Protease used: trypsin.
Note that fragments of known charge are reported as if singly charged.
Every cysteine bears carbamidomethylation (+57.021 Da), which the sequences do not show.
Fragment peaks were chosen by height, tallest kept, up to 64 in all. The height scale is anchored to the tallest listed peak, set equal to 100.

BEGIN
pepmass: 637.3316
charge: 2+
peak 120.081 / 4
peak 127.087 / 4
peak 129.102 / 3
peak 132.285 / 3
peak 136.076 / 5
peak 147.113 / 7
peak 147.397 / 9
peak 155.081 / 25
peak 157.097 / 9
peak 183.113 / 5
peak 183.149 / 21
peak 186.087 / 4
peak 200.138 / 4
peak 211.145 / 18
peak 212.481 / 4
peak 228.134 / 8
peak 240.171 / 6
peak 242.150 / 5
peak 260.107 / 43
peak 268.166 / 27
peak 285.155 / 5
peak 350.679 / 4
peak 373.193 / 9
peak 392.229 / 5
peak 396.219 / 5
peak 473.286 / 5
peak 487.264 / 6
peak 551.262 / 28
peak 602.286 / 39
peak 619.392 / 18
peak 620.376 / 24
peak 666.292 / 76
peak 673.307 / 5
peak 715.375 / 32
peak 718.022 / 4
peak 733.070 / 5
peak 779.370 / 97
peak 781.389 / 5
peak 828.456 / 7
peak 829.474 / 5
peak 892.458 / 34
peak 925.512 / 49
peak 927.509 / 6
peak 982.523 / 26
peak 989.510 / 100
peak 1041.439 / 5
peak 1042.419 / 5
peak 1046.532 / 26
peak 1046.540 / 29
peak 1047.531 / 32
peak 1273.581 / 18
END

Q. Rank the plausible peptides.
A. GAVGPLLDTM(+15.99)QR (confidence 99%)

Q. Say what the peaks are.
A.
127.09  GP-CO internal
129.10  VG-CO internal
155.08  GP internal
157.10  VG internal
183.15  PL-CO internal
200.14  a3
211.15  PL internal
228.13  b3
268.17  GPL internal
285.16  b4
487.26  y4-CH4SO
551.26  y4
602.29  y5-CH4SO
666.29  y5
715.38  y6-CH4SO
779.37  y6
828.46  y7-CH4SO
892.46  y7
925.51  y8-CH4SO
989.51  y8
1046.53  y9
1047.53  y9 13C

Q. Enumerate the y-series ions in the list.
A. y4, y5, y6, y7, y8 and y9.

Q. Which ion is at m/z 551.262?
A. m/z 551.262: y4, the last 4 residues (TMQR), charge 1+.